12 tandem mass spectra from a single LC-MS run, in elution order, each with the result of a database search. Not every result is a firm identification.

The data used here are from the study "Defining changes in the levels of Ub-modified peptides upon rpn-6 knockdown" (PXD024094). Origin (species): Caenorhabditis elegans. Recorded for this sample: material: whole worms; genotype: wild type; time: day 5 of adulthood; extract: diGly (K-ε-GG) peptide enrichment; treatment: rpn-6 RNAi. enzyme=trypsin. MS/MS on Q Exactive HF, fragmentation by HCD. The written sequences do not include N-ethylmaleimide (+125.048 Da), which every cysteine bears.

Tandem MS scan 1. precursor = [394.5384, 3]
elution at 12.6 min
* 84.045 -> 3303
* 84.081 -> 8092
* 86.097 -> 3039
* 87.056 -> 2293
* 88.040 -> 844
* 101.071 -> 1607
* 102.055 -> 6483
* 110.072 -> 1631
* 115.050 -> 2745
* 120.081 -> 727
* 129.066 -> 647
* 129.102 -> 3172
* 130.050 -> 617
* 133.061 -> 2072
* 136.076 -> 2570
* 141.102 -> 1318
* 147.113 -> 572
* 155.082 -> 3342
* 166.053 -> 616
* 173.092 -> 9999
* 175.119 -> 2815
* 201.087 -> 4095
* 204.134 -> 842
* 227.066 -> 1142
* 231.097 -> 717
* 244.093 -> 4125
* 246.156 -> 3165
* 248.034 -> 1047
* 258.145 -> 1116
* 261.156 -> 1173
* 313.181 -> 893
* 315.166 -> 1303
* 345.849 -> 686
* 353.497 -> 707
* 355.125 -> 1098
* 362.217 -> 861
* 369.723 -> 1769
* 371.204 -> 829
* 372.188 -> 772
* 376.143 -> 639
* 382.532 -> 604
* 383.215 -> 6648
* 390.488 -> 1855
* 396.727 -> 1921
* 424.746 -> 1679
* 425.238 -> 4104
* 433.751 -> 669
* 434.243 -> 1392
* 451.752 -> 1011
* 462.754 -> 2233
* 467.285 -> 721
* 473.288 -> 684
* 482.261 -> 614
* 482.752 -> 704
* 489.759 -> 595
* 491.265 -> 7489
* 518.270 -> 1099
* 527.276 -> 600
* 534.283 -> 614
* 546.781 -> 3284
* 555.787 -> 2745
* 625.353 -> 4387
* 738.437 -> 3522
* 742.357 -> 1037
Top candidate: AEDQLK[+114.0429]HAR
Posterior probability: 0.99
Competing matches: none
Mods: a diglycine remnant of ubiquitin on K6
Elemental formula: C48H80N18O17
Precursor mass error: -1.3 ppm
Bond coverage: 8 of 8
Order not fixed by the main ion series: none
Ions assigned:
- y1, 175.119
- y2, 246.156
- y3, 383.215
- y4, 625.353
- y4++, 313.181
- y5, 738.437
- y5++, 369.723
- y6++, 433.751
- y7++, 491.265
- y8++, 555.787
- b2, 201.087
- y6-NH3++, 425.238
- y7-H2O++, 482.261
- y7-NH3++, 482.752
- y8-H2O++, 546.781
- a2, 173.092
- int. DQ, 244.093
- imm. E-H2O, 84.045
- imm. L/I, 86.097
- imm. D, 88.040
- imm. Q, 101.071
- imm. E, 102.055
- imm. H, 110.072

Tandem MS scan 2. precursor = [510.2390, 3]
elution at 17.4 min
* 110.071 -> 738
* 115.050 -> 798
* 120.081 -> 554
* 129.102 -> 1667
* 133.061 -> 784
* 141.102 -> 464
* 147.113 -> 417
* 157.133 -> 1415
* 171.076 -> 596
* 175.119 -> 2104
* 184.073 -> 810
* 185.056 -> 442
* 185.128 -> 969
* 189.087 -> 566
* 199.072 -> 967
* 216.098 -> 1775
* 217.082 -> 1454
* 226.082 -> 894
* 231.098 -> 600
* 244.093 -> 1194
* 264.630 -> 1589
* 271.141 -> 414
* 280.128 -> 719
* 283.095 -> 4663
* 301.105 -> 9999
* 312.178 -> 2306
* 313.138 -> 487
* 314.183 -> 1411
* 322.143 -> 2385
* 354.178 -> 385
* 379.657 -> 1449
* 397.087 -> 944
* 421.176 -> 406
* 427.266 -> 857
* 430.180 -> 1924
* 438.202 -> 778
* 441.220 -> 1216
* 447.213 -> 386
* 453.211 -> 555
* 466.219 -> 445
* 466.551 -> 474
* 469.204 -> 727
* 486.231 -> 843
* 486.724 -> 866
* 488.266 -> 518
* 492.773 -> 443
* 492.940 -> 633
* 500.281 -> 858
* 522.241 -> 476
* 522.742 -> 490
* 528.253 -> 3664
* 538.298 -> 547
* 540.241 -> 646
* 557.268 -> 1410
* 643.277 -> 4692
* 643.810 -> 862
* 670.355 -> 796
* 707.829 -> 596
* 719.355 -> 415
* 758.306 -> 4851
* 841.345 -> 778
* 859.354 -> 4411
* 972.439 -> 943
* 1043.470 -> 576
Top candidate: NEK[+114.0429]AITDN[+0.9840]SEHR
Posterior probability: 0.90
Competing matches: none
Mods: a diglycine remnant of ubiquitin on K3 and deamidation on N8
Elemental formula: C60H97N21O26
Precursor mass error: +2.5 ppm
Bond coverage: 11 of 11
Order not fixed by the main ion series: none
Ions assigned:
- y1, 175.119
- y2, 312.178
- y3, 441.220
- y4, 528.253
- y4++, 264.630
- y5, 643.277
- y5++, 322.143
- y6, 758.306
- y6++, 379.657
- y7, 859.354
- y7++, 430.180
- y8, 972.439
- y8++, 486.724
- y9, 1043.470
- y9++, 522.241
- y11++, 707.829
- b2, 244.093
- b3, 486.231
- b4, 557.268
- b5, 670.355
- y5-H2O++, 313.138
- y7-H2O, 841.345
- y7-H2O++, 421.176
- b2-H2O, 226.082
- b3-NH3, 469.204
- b4-NH3, 540.241
- a2, 216.098
- int. AI-CO, 157.133
- int. AI, 185.128
- int. TD-CO, 189.087
- int. TD-H2O, 199.072
- int. TD, 217.082
- int. K[+114.0429]A, 314.183
- int. K[+114.0429]AI, 427.266
- imm. H, 110.071
- y9++ isotope, 522.742

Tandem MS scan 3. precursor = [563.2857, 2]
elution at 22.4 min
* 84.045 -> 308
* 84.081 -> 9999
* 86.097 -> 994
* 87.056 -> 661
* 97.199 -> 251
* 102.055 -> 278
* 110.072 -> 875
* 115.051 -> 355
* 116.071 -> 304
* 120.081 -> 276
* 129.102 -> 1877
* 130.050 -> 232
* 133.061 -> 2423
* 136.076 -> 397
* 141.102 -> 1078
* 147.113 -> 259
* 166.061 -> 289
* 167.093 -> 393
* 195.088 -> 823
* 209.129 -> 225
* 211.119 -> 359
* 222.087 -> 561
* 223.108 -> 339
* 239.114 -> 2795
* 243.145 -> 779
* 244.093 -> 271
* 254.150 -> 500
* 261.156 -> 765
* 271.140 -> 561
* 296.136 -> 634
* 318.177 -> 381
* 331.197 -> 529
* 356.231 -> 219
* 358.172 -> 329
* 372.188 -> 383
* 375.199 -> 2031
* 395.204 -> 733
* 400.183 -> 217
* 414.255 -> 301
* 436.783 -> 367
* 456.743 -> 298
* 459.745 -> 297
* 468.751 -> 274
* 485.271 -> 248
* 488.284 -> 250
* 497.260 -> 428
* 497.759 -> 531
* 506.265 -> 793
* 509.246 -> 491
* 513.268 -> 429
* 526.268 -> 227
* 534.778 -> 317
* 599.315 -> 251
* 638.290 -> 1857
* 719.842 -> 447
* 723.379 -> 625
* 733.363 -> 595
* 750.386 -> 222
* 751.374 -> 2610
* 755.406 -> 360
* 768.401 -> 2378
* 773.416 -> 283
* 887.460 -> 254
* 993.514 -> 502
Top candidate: THGVNELK[+114.0429]N
Posterior probability: 0.99
Competing matches: none
Mods: a diglycine remnant of ubiquitin on K8
Elemental formula: C46H76N16O17
Precursor mass error: -0.5 ppm
Bond coverage: 7 of 8
Order not fixed by the main ion series: T1-H2
Ions assigned:
- y1, 133.061
- y2, 375.199
- y3, 488.284
- y7, 887.460
- b2, 239.114
- b3, 296.136
- b4, 395.204
- b5, 509.246
- b6, 638.290
- b7, 751.374
- b8, 993.514
- b8++, 497.260
- y1-H2O, 115.051
- y2-NH3, 358.172
- y4-H2O, 599.315
- b7-H2O, 733.363
- a2, 211.119
- a7, 723.379
- int. GVN, 271.140
- int. GVNE, 400.183
- int. ELK[+114.0429], 485.271
- imm. E-H2O, 84.045
- imm. L/I, 86.097
- imm. N, 87.056
- imm. E, 102.055
- imm. H, 110.072
- b8++ isotope, 497.759

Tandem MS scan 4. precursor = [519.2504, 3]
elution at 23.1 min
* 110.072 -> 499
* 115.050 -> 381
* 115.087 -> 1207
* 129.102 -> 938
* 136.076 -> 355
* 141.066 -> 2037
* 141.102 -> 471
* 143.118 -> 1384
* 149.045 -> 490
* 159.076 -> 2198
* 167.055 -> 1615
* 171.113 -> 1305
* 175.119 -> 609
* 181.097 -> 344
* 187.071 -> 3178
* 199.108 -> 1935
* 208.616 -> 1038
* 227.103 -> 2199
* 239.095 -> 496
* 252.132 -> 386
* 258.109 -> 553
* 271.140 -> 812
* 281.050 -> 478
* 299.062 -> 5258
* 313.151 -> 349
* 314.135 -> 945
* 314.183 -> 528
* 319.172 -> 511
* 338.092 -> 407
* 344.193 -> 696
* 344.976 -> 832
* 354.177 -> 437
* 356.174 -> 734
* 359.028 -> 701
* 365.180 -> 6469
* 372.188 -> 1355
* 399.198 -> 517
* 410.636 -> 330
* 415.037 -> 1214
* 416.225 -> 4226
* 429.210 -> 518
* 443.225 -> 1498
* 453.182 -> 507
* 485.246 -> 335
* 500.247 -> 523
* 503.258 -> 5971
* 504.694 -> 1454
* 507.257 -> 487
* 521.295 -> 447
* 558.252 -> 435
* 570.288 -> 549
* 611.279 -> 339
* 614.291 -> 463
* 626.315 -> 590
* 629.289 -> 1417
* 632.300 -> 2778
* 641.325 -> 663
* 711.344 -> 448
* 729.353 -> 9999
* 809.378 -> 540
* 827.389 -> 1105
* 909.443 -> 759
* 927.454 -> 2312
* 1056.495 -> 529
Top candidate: ADAK[+114.0429]EPTPESPGSR
Posterior probability: 0.99
Competing matches: none
Mods: a diglycine remnant of ubiquitin on K4
Elemental formula: C63H102N20O26
Precursor mass error: +1.3 ppm
Bond coverage: 10 of 13
Order not fixed by the main ion series: A1-D2, P6-T7, G12-S13
Ions assigned:
- y1, 175.119
- y3, 319.172
- y4, 416.225
- y4++, 208.616
- y5, 503.258
- y5++, 252.132
- y6, 632.300
- y7, 729.353
- y7++, 365.180
- y9, 927.454
- y10, 1056.495
- b2, 187.071
- b3, 258.109
- b4, 500.247
- b5, 629.289
- b7, 827.389
- y4-NH3, 399.198
- y5-H2O, 485.246
- y6-H2O, 614.291
- y7-H2O, 711.344
- y7-H2O++, 356.174
- y9-H2O, 909.443
- b5-H2O, 611.279
- b7-H2O, 809.378
- a2, 159.076
- int. PT-CO, 171.113
- int. PT-H2O, 181.097
- int. PT, 199.108
- int. EP, 227.103
- int. PES, 314.135
- int. AK[+114.0429], 314.183
- int. K[+114.0429]E-CO, 344.193
- int. K[+114.0429]E-H2O, 354.177
- int. K[+114.0429]E, 372.188
- int. DAK[+114.0429], 429.210
- int. AK[+114.0429]E, 443.225
- int. DAK[+114.0429]E, 558.252
- int. K[+114.0429]EPT, 570.288

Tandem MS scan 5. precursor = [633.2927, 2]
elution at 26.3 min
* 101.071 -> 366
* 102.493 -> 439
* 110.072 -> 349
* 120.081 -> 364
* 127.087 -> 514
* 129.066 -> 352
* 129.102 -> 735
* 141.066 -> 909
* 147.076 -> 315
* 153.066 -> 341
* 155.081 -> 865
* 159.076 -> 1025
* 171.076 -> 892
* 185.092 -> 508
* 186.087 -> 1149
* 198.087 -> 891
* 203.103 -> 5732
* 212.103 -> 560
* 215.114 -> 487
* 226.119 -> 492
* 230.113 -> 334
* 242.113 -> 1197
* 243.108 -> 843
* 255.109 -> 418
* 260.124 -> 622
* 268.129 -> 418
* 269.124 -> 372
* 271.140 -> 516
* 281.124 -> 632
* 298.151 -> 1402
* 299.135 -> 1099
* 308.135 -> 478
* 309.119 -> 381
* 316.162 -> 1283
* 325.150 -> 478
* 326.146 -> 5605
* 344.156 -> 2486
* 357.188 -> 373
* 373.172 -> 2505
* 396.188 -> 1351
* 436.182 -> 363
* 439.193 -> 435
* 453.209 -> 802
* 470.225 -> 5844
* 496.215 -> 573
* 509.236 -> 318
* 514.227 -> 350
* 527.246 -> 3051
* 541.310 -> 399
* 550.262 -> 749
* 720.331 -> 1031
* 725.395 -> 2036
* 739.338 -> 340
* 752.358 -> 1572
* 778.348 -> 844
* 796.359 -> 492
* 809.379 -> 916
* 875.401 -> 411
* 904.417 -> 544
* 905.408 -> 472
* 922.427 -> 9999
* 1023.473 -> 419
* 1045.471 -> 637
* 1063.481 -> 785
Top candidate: none found

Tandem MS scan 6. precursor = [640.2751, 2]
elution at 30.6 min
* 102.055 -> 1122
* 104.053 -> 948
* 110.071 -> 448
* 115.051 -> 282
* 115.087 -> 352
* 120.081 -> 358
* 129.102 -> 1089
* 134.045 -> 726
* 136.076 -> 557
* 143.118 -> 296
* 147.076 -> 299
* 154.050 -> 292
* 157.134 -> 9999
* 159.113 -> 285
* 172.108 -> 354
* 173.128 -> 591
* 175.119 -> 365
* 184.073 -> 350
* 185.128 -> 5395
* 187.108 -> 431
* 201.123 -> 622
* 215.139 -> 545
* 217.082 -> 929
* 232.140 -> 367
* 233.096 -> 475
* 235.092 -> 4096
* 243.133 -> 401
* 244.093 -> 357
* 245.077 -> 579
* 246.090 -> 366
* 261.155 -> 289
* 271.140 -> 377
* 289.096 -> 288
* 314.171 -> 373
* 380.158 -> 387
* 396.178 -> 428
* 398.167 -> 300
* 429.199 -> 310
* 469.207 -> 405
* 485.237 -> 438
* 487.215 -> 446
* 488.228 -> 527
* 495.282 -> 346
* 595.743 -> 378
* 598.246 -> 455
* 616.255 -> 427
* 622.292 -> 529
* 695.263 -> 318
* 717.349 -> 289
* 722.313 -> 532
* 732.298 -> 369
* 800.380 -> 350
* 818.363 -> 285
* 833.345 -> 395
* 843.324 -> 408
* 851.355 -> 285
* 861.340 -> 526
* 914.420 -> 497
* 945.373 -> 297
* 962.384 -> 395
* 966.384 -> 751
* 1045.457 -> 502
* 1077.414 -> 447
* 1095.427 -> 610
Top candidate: ALEDEK[+114.0429]NMTD
Posterior probability: 0.99
Competing matches: none
Mods: a diglycine remnant of ubiquitin on K6
Elemental formula: C50H82N14O23S
Precursor mass error: -3.2 ppm
Bond coverage: 8 of 9
Order not fixed by the main ion series: A1-L2
Ions assigned:
- y1, 134.045
- y2, 235.092
- y5, 722.313
- y6, 851.355
- y7, 966.384
- y8, 1095.427
- b2, 185.128
- b3, 314.171
- b4, 429.199
- b6, 800.380
- b7, 914.420
- b8, 1045.457
- y2-H2O, 217.082
- y6-H2O, 833.345
- y8-H2O, 1077.414
- a2, 157.134
- int. LE-CO, 215.139
- int. MT, 233.096
- int. LE, 243.133
- int. ED, 245.077
- int. NM, 246.090
- int. DEK[+114.0429]-H2O, 469.207
- int. DEK[+114.0429], 487.215
- int. K[+114.0429]NM, 488.228
- int. EDEK[+114.0429], 616.255
- imm. E, 102.055
- imm. M, 104.053

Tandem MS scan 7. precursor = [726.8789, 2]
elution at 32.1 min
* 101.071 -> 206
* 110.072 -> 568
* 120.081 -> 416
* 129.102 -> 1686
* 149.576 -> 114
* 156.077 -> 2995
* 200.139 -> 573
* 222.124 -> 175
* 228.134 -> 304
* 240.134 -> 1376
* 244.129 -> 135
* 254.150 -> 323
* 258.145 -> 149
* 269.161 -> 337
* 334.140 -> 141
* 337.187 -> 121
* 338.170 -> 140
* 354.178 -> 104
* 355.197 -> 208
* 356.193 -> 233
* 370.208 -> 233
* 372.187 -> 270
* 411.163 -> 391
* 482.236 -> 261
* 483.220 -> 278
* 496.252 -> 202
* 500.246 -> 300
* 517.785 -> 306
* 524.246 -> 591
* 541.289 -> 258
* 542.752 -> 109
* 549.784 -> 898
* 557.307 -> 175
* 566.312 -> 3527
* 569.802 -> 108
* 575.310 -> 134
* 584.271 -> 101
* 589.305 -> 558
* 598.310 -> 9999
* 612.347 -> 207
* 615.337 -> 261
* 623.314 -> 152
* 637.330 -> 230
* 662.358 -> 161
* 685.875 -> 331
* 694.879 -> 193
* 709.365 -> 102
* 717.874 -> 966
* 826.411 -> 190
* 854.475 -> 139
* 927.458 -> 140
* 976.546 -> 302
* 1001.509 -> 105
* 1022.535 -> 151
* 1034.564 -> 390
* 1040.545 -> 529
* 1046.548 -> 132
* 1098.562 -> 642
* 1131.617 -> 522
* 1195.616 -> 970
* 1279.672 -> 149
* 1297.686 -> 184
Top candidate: EKPPM[+15.9949]ELK[+114.0429]TLH
Posterior probability: 0.98
Competing matches: none
Mods: oxidation on M5 and a diglycine remnant of ubiquitin on K8
Elemental formula: C63H105N17O20S
Precursor mass error: -0.7 ppm
Bond coverage: 9 of 10
Order not fixed by the main ion series: E6-L7
Ions assigned:
- y1, 156.077
- y2, 269.161
- y3, 370.208
- y4, 612.347
- y6, 854.475
- y7, 1001.509
- y8, 1098.562
- y8++, 549.784
- y9, 1195.616
- y9++, 598.310
- y10++, 662.358
- b2, 258.145
- b3, 355.197
- b10, 1297.686
- y8-CH4SO, 1034.564
- y8-CH4SO++, 517.785
- y9-CH4SO, 1131.617
- y9-CH4SO++, 566.312
- y9-H2O++, 589.305
- b2-H2O, 240.134
- b3-H2O, 337.187
- b3-NH3, 338.170
- b10-H2O, 1279.672
- p-CH4SO++, 694.879
- p-H2O++, 717.874
- int. PPM[+15.9949]EL, 584.271
- int. PPM[+15.9949]ELK[+114.0429], 826.411
- imm. H, 110.072

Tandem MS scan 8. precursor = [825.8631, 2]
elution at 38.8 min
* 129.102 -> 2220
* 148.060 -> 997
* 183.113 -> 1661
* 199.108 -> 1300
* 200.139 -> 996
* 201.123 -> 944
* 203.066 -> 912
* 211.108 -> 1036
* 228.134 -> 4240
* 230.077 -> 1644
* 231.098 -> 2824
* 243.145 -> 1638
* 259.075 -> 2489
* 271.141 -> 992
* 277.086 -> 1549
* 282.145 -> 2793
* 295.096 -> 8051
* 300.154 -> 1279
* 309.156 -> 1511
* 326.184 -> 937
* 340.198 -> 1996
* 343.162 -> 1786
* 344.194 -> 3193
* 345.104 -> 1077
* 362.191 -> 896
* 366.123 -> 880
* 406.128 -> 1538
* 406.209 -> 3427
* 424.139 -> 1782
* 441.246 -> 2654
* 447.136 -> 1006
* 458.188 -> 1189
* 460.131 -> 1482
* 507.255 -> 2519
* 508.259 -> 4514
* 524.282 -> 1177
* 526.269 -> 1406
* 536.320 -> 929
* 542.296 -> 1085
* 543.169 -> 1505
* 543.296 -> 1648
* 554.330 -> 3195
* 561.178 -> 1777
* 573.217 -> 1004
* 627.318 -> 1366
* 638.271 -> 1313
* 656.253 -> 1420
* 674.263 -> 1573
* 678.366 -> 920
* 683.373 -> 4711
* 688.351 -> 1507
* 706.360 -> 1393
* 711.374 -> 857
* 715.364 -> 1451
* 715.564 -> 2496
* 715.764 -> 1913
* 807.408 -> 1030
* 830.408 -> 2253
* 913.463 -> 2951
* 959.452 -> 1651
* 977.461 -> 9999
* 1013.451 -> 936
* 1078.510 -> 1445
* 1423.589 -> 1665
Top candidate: INDDDTPK[+114.0429]TLEM[+15.9949]E
Posterior probability: 0.99
Competing matches: none
Mods: a diglycine remnant of ubiquitin on K8 and oxidation on M12
Elemental formula: C66H107N17O30S
Precursor mass error: +1.6 ppm
Bond coverage: 9 of 12
Order not fixed by the main ion series: I1-N2, P7-K8, T9-L10
Ions assigned:
- y1, 148.060
- y2, 295.096
- y3, 424.139
- y5, 638.271
- y7, 977.461
- y8, 1078.510
- y11, 1423.589
- b2, 228.134
- b3, 343.162
- b4, 458.188
- b5, 573.217
- b6, 674.263
- b8, 1013.451
- y2-CH4SO, 231.098
- y2-H2O, 277.086
- y3-H2O, 406.128
- y7-CH4SO, 913.463
- y7-H2O, 959.452
- b2-NH3, 211.108
- b6-H2O, 656.253
- a2, 200.139
- int. NDD, 345.104
- int. TPK[+114.0429], 441.246
- int. DDDT, 447.136
- int. NDDD, 460.131
- int. TPK[+114.0429]T, 542.296
- int. PK[+114.0429]TL, 554.330
- int. PK[+114.0429]TLE, 683.373
- int. PK[+114.0429]TLEM[+15.9949], 830.408

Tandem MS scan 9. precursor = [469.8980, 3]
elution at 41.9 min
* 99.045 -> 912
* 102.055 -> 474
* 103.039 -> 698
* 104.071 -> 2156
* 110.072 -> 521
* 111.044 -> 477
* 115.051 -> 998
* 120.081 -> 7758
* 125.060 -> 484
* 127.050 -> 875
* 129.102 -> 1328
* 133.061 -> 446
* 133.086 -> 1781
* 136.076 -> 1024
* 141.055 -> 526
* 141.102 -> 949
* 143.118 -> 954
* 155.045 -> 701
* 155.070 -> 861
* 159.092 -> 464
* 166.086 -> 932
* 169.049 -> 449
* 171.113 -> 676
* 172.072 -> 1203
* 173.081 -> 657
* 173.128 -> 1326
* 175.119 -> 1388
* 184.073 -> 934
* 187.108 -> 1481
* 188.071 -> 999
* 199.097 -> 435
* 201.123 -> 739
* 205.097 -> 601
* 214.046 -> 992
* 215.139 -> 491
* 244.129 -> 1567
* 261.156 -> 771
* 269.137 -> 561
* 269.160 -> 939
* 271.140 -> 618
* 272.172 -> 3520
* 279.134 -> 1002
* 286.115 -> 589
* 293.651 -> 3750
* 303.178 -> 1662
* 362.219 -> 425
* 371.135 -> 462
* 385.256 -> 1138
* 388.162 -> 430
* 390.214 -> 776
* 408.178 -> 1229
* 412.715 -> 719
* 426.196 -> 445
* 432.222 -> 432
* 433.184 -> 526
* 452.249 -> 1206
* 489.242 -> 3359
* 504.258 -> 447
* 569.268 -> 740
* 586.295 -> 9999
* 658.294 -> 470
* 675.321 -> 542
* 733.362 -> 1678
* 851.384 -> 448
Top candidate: GNNFK[+114.0429]FPGEQR
Posterior probability: 0.99
Competing matches: none
Mods: a diglycine remnant of ubiquitin on K5
Elemental formula: C61H90N20O19
Precursor mass error: +2.2 ppm
Bond coverage: 9 of 10
Order not fixed by the main ion series: G1-N2
Ions assigned:
- y1, 175.119
- y2, 303.178
- y3, 432.222
- y4, 489.242
- y5, 586.295
- y5++, 293.651
- y6, 733.362
- b2, 172.072
- b3, 286.115
- b4, 433.184
- b5, 675.321
- y5-NH3, 569.268
- b2-NH3, 155.045
- b5-NH3, 658.294
- int. FK[+114.0429]-CO, 362.219
- int. FK[+114.0429], 390.214
- int. NFK[+114.0429], 504.258
- imm. E, 102.055
- imm. F, 120.081

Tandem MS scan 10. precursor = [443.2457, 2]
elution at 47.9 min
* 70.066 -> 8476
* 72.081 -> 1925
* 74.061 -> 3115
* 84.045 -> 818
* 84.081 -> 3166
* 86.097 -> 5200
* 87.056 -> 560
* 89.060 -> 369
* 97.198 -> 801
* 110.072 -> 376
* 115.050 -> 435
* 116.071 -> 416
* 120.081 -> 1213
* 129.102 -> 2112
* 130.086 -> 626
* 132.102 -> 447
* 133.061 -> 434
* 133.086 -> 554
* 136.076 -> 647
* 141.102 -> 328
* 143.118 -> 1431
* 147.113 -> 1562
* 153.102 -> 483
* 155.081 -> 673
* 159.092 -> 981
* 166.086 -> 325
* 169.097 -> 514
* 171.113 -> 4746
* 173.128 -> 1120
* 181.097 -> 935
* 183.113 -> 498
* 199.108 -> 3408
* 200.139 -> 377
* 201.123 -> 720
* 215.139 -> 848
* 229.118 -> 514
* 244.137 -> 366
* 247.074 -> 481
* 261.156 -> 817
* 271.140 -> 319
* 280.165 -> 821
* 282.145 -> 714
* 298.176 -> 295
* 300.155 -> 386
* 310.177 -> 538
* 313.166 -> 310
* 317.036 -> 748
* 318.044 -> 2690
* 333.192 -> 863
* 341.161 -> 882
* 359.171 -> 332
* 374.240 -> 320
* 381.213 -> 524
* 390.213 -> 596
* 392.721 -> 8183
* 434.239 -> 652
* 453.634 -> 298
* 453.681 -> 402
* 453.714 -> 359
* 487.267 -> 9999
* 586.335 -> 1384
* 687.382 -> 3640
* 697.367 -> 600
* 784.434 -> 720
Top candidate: TPTVPGWK
Posterior probability: 0.99
Competing matches: none
Mods: none
Elemental formula: C42H64N10O11
Precursor mass error: +1.4 ppm
Bond coverage: 7 of 7
Order not fixed by the main ion series: none
Ions assigned:
- y1, 147.113
- y2, 333.192
- y3, 390.213
- y4, 487.267
- y4++, 244.137
- y5, 586.335
- y6, 687.382
- y7, 784.434
- y7++, 392.721
- b2, 199.108
- b3, 300.155
- y1-H2O, 129.102
- y1-NH3, 130.086
- b2-H2O, 181.097
- b3-H2O, 282.145
- b4-H2O, 381.213
- a1, 74.061
- a2, 171.113
- p-H2O++, 434.239
- int. PG, 155.081
- int. TV-CO, 173.128
- int. TV-H2O, 183.113
- int. TV, 201.123
- int. PTV-H2O, 280.165
- int. PTV, 298.176
- int. PGW, 341.161
- imm. P, 70.066
- imm. V, 72.081
- imm. K-NH3, 84.081
- imm. W, 159.092

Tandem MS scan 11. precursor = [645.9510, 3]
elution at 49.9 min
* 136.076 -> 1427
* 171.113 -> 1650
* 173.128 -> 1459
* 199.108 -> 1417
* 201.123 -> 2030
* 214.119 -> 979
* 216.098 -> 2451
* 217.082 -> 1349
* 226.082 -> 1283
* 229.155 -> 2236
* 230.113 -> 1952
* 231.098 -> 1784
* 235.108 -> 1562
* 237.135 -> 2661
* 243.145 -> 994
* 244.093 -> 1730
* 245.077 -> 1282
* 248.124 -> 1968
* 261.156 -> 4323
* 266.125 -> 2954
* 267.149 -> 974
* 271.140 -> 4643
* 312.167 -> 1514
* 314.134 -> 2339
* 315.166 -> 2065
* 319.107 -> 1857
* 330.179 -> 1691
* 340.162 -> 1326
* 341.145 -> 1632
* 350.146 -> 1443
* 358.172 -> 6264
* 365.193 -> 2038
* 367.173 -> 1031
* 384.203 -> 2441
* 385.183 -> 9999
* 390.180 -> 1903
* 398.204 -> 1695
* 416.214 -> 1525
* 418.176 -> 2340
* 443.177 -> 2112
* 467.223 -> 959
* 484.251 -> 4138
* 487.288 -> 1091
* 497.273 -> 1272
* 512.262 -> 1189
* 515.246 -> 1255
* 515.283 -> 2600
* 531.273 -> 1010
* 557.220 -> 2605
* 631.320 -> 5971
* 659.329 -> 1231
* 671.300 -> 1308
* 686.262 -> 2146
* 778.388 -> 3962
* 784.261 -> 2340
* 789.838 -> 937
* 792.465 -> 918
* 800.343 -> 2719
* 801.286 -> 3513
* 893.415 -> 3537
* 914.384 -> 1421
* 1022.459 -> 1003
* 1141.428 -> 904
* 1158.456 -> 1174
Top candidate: DK[+114.0429]PTDENEDFFVHQT
Posterior probability: 0.99
Competing matches: none
Mods: a diglycine remnant of ubiquitin on K2
Elemental formula: C83H118N22O32
Precursor mass error: +1.5 ppm
Bond coverage: 10 of 14
Order not fixed by the main ion series: D1-K2, P3-D5, Q14-T15
Ions assigned:
- y2, 248.124
- y3, 385.183
- y4, 484.251
- y5, 631.320
- y6, 778.388
- y7, 893.415
- y8, 1022.459
- y13++, 789.838
- b2, 358.172
- b5, 671.300
- b6, 800.343
- b7, 914.384
- b9, 1158.456
- y2-H2O, 230.113
- y2-NH3, 231.098
- y3-H2O, 367.173
- y4-NH3, 467.223
- b2-H2O, 340.162
- b2-NH3, 341.145
- b9-NH3, 1141.428
- a2, 330.179
- int. PT-CO, 171.113
- int. PT, 199.108
- int. EN-CO, 216.098
- int. TD, 217.082
- int. EN-H2O, 226.082
- int. VH, 237.135
- int. EN, 244.093
- int. DE, 245.077
- int. HQ, 266.125
- int. PTD, 314.134
- int. VHQ, 365.193
- int. FVH, 384.203
- int. PTDE, 443.177
- int. FVHQ, 512.262
- int. FFVH, 531.273
- int. PTDEN, 557.220
- int. PTDENE, 686.262

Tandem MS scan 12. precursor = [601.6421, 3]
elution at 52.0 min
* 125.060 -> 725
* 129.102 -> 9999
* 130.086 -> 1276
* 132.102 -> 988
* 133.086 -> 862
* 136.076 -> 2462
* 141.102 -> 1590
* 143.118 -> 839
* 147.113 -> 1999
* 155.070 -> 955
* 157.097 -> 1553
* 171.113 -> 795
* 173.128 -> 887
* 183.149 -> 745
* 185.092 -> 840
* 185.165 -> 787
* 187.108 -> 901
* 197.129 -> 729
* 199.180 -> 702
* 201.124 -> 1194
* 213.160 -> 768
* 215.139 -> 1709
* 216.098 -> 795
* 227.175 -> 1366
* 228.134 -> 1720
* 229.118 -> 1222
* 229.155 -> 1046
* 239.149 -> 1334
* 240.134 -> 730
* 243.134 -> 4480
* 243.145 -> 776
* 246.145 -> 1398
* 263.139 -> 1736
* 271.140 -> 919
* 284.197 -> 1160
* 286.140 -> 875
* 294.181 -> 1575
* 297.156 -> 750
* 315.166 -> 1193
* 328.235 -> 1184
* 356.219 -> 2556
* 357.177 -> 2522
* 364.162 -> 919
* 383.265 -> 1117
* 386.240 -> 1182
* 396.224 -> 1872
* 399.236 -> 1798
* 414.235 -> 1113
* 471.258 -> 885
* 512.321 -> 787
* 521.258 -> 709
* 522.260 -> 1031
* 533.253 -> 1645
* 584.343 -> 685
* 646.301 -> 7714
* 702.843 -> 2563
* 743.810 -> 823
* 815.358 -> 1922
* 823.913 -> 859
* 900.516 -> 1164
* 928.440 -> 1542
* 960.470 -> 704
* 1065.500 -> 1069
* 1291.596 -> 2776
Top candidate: GVK[+114.0429]IPEHINDEYFK
Posterior probability: 0.99
Competing matches: none
Mods: a diglycine remnant of ubiquitin on K3
Elemental formula: C82H123N21O25
Precursor mass error: +2.5 ppm
Bond coverage: 8 of 13
Order not fixed by the main ion series: G1-V2, P5-E6, N9-Y12
Ions assigned:
- y1, 147.113
- y2, 294.181
- y6, 815.358
- y7, 928.440
- y8, 1065.500
- y8++, 533.253
- y10, 1291.596
- y10++, 646.301
- y11++, 702.843
- y12++, 823.913
- b2, 157.097
- b3, 399.236
- b4, 512.321
- y1-NH3, 130.086
- a2, 129.102
- int. IN, 228.134
- int. PEH, 364.162
- imm. Y, 136.076